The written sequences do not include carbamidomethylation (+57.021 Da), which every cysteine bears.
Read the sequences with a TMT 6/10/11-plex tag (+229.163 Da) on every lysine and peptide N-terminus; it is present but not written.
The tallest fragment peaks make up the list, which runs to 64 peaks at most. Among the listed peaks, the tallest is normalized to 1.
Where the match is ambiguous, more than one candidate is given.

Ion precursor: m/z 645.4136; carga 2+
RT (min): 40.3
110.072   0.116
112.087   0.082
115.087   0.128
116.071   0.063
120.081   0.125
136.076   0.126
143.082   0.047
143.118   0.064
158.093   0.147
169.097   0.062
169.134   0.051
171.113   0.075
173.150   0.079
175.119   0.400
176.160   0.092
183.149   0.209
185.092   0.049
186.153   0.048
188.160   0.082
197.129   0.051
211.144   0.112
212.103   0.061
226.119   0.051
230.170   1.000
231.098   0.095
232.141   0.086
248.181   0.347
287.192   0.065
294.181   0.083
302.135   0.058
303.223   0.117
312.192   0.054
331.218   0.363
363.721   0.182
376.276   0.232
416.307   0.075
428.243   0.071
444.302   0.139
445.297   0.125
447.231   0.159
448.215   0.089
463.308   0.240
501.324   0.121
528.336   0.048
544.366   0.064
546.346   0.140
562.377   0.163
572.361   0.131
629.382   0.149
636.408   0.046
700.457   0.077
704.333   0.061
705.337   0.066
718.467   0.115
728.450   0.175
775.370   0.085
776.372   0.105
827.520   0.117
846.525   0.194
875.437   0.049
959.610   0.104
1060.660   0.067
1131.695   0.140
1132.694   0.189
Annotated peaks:
230.170,whole tag
331.218,b1
463.308,y2
376.276,y1
846.525,y7
728.450,b6
562.377,y3
629.382,b5
444.302,b2
572.361,b4
445.297,y2-H2O
501.324,b3
303.223,a1
827.520,b7
718.467,y5
959.610,y8
700.457,y5-H2O
416.307,a2
544.366,y3-H2O
636.408,precursor-H2O 2+
Match: TIGAGVVSK (prob. 99%)
Molecular formula: C52[13C]8H106N12[15N]2O16; Calculated mass: 1288.8120 Da; Precursor mass error: +0.5 ppm; Intensity explained: 45%; Bond coverage: 8 of 8; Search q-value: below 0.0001; Protein match: Elongation factor Tu (tuf, P33171); Protein positions: 398-406; Neutral mass: 1288.813 Da; Order taken from the database: none

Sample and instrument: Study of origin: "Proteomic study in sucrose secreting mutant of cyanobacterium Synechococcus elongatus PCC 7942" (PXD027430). Source organism: Synechococcus elongatus PCC 7942 = FACHB-805. Proteomic analysis of a Synechococcus elongatus PCC 7942 strain engineered for inducible sucrose secretion, to see how sucrose export changes the proteome. Samples were TMT-labelled and pooled, so the single run holds several conditions mixed together. Peptides were produced with trypsin as the protease. Instrument | Q Exactive HF.